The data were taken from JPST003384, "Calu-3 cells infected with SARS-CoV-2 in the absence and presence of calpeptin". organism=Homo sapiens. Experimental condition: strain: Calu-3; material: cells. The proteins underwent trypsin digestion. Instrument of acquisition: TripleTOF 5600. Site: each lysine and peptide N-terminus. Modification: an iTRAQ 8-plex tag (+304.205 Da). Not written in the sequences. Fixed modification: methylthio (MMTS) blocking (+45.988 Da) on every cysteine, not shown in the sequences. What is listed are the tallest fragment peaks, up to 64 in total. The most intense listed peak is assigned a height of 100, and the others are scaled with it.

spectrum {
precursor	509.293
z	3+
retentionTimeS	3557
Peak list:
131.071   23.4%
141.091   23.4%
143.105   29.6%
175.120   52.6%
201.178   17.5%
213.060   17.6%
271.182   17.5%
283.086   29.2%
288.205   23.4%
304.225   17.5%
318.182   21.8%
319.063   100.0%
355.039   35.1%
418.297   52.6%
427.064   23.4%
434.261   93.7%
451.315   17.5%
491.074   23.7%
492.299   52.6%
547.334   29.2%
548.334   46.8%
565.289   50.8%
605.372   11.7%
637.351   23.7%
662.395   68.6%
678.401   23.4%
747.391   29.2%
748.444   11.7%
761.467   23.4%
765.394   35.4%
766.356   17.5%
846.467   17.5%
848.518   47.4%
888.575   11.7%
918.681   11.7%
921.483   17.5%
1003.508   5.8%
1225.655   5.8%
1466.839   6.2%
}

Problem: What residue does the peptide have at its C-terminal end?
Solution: It is arginine (R).

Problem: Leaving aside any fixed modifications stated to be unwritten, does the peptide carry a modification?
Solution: Nope.

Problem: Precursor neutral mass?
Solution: By the relation M = (m/z − 1.00728) × 3, M is 1524.857 Da.

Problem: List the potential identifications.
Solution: EMLSVGLGFLR, probability 0.99

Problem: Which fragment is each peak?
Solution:
m/z 175.120: y1
m/z 271.182: y2-NH3
m/z 288.205: y2
m/z 318.182: internal LGF
m/z 434.261: b1
m/z 492.299: y4
m/z 565.289: b2
m/z 605.372: y5
m/z 662.395: y6
m/z 747.391: b4-H2O
m/z 761.467: y7
m/z 846.467: b5-H2O
m/z 921.483: b6